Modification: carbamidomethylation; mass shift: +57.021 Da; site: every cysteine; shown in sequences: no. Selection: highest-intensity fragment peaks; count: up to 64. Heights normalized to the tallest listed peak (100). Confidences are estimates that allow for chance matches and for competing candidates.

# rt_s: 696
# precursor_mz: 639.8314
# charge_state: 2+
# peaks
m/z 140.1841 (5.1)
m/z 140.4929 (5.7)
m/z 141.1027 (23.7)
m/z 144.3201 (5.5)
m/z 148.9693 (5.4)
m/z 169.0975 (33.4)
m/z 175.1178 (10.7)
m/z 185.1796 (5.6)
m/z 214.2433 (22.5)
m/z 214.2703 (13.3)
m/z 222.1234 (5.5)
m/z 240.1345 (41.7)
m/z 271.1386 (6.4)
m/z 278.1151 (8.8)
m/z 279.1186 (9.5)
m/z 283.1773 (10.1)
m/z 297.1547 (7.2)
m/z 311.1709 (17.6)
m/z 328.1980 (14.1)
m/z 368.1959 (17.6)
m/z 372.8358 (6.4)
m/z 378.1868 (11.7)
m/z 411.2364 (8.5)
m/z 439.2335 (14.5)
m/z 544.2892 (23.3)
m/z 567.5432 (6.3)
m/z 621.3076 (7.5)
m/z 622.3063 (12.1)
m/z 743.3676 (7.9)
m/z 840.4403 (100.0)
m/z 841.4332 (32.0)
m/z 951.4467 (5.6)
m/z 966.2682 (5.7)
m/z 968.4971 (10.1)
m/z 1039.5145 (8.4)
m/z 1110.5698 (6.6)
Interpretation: APAAQPAQPGSAGR
Chance of being right: 99%
Calculated mass: 1277.6476 Da; Precursor error: +0.5 ppm; Precursor neutral mass: 1277.648 Da; Order not fixed by the main ion series: A1-P2, A7-Q8, P9-G13
Peaks accounted for: 141.1027 is a(2) | 169.0975 is b(2) | 175.1178 is y(1) | 222.1234 is b(3)-H2O | 240.1345 is b(3) | 271.1386 is internal AAQ | 283.1773 is a(4) | 297.1547 is internal AQP | 311.1709 is b(4) | 368.1959 is internal PAAQ | 411.2364 is a(5) | 439.2335 is b(5) | 544.2892 is y(6) | 743.3676 is y(8) | 840.4403 is y(9) | 951.4467 is y(10)-NH3 | 968.4971 is y(10) | 1039.5145 is y(11) | 1110.5698 is y(12)

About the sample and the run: The sample was taken from Mycobacterium tuberculosis. Experimental condition: material: cells; medium: Middlebrook 7H9 with OADC; extract: whole-cell lysate, in-gel trypsin digest. The proteins underwent trypsin digestion. MS/MS acquired on Q Exactive.